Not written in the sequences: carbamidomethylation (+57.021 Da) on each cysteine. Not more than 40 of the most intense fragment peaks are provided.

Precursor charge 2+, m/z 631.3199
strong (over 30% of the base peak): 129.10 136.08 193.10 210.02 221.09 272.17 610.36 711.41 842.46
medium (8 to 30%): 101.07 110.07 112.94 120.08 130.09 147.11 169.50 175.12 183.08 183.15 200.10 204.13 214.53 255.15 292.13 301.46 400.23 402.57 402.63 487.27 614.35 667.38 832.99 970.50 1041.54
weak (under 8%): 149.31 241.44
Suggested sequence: GYAQMTPIQPR
Certainty: 0.99
Modifications: none; Error: -2.6 ppm; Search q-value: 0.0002; Order taken from the database: G1-Y2, P7-I8
Annotated peaks:
- immonium Q, 101.07
- immonium Y, 136.08
- y1, 175.12
- a2, 193.10
- internal AQ, 200.10
- b2, 221.09
- y2-NH3, 255.15
- y2, 272.17
- b3, 292.13
- y3, 400.23
- y5, 610.36
- y6, 711.41
- y7, 842.46
- y8, 970.50
- y9, 1041.54

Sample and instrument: The sample was sourced from Sus scrofa domesticus. The proteins underwent trypsin digestion. Instrument = Q Exactive HF; fragmentation = HCD.